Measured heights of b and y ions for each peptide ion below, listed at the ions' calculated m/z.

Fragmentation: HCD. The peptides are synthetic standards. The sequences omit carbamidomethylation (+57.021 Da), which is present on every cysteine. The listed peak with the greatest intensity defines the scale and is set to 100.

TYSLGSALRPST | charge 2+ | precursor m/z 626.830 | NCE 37
120.066 -- 1.00 "y1", 265.118 -- 29.00 "b2", 304.150 -- 8.00 "y3", 352.150 -- 18.01 "b3", 460.251 -- 5.00 "y4", 573.336 -- 8.00 "y5", 644.373 -- 9.00 "y6", 731.405 -- 17.00 "y7"
788.426 -- 100.00 "y8", 901.510 -- 21.00 "y9", 949.510 -- 2.00 "b9", 988.542 -- 52.98 "y10", 1151.605 -- 1.00 "y11"

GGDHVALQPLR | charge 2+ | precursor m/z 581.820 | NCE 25
175.119 -- 10.00 "y1", 288.203 -- 1.00 "y2", 367.136 -- 35.01 "b4", 385.256 -- 30.00 "y3", 466.204 -- 64.99 "b5", 467.285 -- 40.99 "y8(2+)", 513.314 -- 22.00 "y4", 524.799 -- 8.00 "y9(2+)"
537.242 -- 22.00 "b6", 553.309 -- 3.00 "y10(2+)", 626.398 -- 28.00 "y5", 650.326 -- 17.00 "b7", 697.436 -- 100.00 "y6", 778.384 -- 23.00 "b8", 796.504 -- 36.01 "y7", 933.563 -- 1.00 "y8"
988.521 -- 5.00 "b10"

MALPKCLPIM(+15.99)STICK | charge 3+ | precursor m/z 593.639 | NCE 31
147.113 -- 9.00 "y1", 203.085 -- 100.00 "b2", 307.143 -- 37.99 "y2", 316.169 -- 29.00 "b3", 351.177 -- 3.00 "b6(2+)", 378.175 -- 3.00 "y6(2+)", 407.719 -- 5.00 "b7(2+)", 413.222 -- 1.00 "b4"
420.228 -- 11.00 "y3", 456.246 -- 11.00 "b8(2+)", 483.243 -- 26.00 "y8(2+)", 521.275 -- 9.00 "y4", 608.307 -- 35.01 "y5", 619.801 -- 1.00 "y10(2+)", 683.848 -- 10.00 "y11(2+)", 701.347 -- 13.00 "b6"
732.375 -- 66.02 "y12(2+)", 755.343 -- 42.99 "y6", 788.917 -- 13.00 "y13(2+)", 814.431 -- 27.00 "b7", 824.435 -- 7.00 "y14(2+)", 868.427 -- 8.00 "y7", 911.484 -- 1.00 "b8", 965.479 -- 32.01 "y8"
1024.568 -- 3.00 "b9", 1078.563 -- 6.00 "y9", 1238.594 -- 11.00 "y10"

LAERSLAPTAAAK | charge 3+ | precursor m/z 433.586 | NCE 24
147.113 -- 2.00 "y1", 185.128 -- 12.00 "b2", 218.150 -- 2.00 "y2", 279.156 -- 2.00 "b5(2+)", 279.666 -- 77.00 "y6(2+)", 289.187 -- 2.00 "y3", 315.184 -- 8.00 "y7(2+)", 335.698 -- 10.00 "b6(2+)"
360.224 -- 6.00 "y4", 371.216 -- 14.00 "b7(2+)", 419.743 -- 2.00 "b8(2+)", 461.272 -- 12.00 "y5", 470.272 -- 2.00 "b4", 493.293 -- 3.00 "y10(2+)", 505.785 -- 1.00 "b10(2+)", 541.304 -- 4.00 "b11(2+)"
557.304 -- 11.00 "b5", 557.814 -- 49.00 "y11(2+)", 558.325 -- 100.00 "y6", 593.333 -- 70.02 "y12(2+)", 629.362 -- 13.00 "y7", 670.388 -- 17.00 "b6", 741.425 -- 32.01 "b7"

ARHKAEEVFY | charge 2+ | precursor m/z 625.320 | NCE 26
182.081 -- 7.00 "y1", 228.146 -- 2.00 "b2", 329.150 -- 33.01 "y2", 347.193 -- 2.00 "b6(2+)", 365.204 -- 3.00 "b3", 411.714 -- 11.00 "b7(2+)", 428.218 -- 1.00 "y3", 461.249 -- 68.02 "b8(2+)"
493.299 -- 6.00 "b4", 534.783 -- 100.00 "b9(2+)", 564.336 -- 4.00 "b5", 693.379 -- 7.00 "b6", 822.422 -- 15.00 "b7", 921.490 -- 37.01 "b8", 1022.494 -- 2.00 "y8", 1068.558 -- 6.00 "b9"

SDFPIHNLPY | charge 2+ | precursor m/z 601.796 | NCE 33
182.081 -- 10.00 "y1", 203.066 -- 8.00 "b2", 279.134 -- 100.00 "y2", 350.135 -- 2.00 "b3", 392.218 -- 1.00 "y3", 427.232 -- 4.00 "y7(2+)", 447.187 -- 5.00 "b4", 643.320 -- 5.00 "y5"
697.330 -- 9.00 "b6", 811.373 -- 29.00 "b7", 853.457 -- 16.00 "y7", 924.457 -- 27.00 "b8", 1000.525 -- 2.00 "y8"

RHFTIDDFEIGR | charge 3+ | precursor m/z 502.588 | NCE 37
147.587 -- 8.00 "b2(2+)", 175.119 -- 40.99 "y1", 221.121 -- 22.00 "b3(2+)", 232.140 -- 39.99 "y2", 271.645 -- 39.99 "b4(2+)", 294.167 -- 79.00 "b2", 311.171 -- 1.00 "y5(2+)", 345.224 -- 100.00 "y3"
385.701 -- 13.00 "b6(2+)", 441.236 -- 36.01 "b3", 443.214 -- 18.99 "b7(2+)", 474.267 -- 89.01 "y4", 542.283 -- 85.01 "b4", 621.336 -- 87.01 "y5", 655.367 -- 9.00 "b5", 736.362 -- 52.98 "y6"
770.394 -- 17.00 "b6", 851.389 -- 66.99 "y7", 885.421 -- 58.98 "b7", 964.473 -- 10.00 "y8", 1032.490 -- 3.00 "b8", 1065.521 -- 3.00 "y9", 1161.532 -- 2.00 "b9"

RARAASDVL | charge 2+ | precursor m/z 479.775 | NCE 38
132.102 -- 8.00 "y1", 228.146 -- 2.00 "b2", 231.170 -- 2.00 "y2", 263.664 -- 2.00 "b5(2+)", 307.180 -- 3.00 "b6(2+)", 364.694 -- 100.00 "b7(2+)", 414.228 -- 3.00 "b8(2+)", 613.353 -- 1.00 "b6"
728.380 -- 2.00 "b7", 802.442 -- 2.00 "y8"

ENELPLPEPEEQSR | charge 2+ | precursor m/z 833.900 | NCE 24
244.093 -- 5.00 "b2", 373.135 -- 40.99 "b3", 390.210 -- 1.00 "y3", 486.219 -- 33.01 "b4", 519.252 -- 1.00 "y4", 583.272 -- 5.00 "b5", 591.293 -- 26.00 "y10(2+)", 647.836 -- 11.00 "y11(2+)"
696.356 -- 12.00 "b6", 712.357 -- 1.00 "y12(2+)", 745.348 -- 15.00 "y6", 874.390 -- 2.00 "y7", 922.452 -- 3.00 "b8", 971.443 -- 62.01 "y8", 1084.527 -- 4.00 "y9", 1181.580 -- 100.00 "y10"
1294.664 -- 3.00 "y11"

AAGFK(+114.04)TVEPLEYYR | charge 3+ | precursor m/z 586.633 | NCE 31
143.081 -- 35.01 "b2", 175.119 -- 13.00 "y1", 200.103 -- 11.00 "b3", 338.182 -- 13.00 "y2", 347.171 -- 6.00 "b4", 395.216 -- 1.00 "b7(2+)", 420.716 -- 93.99 "y6(2+)", 459.738 -- 2.00 "b8(2+)"
485.237 -- 2.00 "y7(2+)", 501.246 -- 39.99 "y3", 508.264 -- 2.00 "b9(2+)", 534.772 -- 1.00 "y8(2+)", 589.309 -- 12.00 "b5", 630.288 -- 66.02 "y4", 690.357 -- 10.00 "b6", 706.364 -- 7.00 "y10(2+)"
743.372 -- 30.00 "y5", 779.899 -- 3.00 "y11(2+)", 789.425 -- 11.00 "b7", 808.409 -- 2.00 "y12(2+)", 840.425 -- 100.00 "y6", 843.928 -- 1.00 "y13(2+)", 918.468 -- 11.00 "b8", 969.468 -- 18.99 "y7"
1068.536 -- 13.00 "y8", 1169.584 -- 9.00 "y9"

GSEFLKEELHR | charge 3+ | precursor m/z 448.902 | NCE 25
145.061 -- 21.00 "b2", 156.593 -- 3.00 "y2(2+)", 175.119 -- 8.00 "y1", 213.135 -- 8.00 "y3(2+)", 274.103 -- 6.00 "b3", 277.656 -- 1.00 "y4(2+)", 312.178 -- 14.00 "y2", 342.177 -- 2.00 "y5(2+)"
406.225 -- 28.00 "y6(2+)", 421.172 -- 3.00 "b4", 425.262 -- 11.00 "y3", 462.767 -- 37.01 "y7(2+)", 534.256 -- 1.00 "b5", 536.301 -- 100.00 "y8(2+)", 554.305 -- 9.00 "y4", 600.822 -- 79.00 "y9(2+)"
644.338 -- 4.00 "y10(2+)", 683.347 -- 15.00 "y5", 791.393 -- 1.00 "b7", 811.442 -- 7.00 "y6", 920.436 -- 3.00 "b8", 924.526 -- 1.00 "y7"

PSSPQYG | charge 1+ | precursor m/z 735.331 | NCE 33
185.092 -- 10.00 "b2", 239.103 -- 5.00 "y2", 272.124 -- 17.00 "b3", 367.161 -- 8.00 "y3", 369.177 -- 5.00 "b4", 464.214 -- 100.00 "y4", 497.235 -- 26.00 "b5", 551.246 -- 18.01 "y5"
638.278 -- 3.00 "y6", 660.299 -- 9.00 "b6"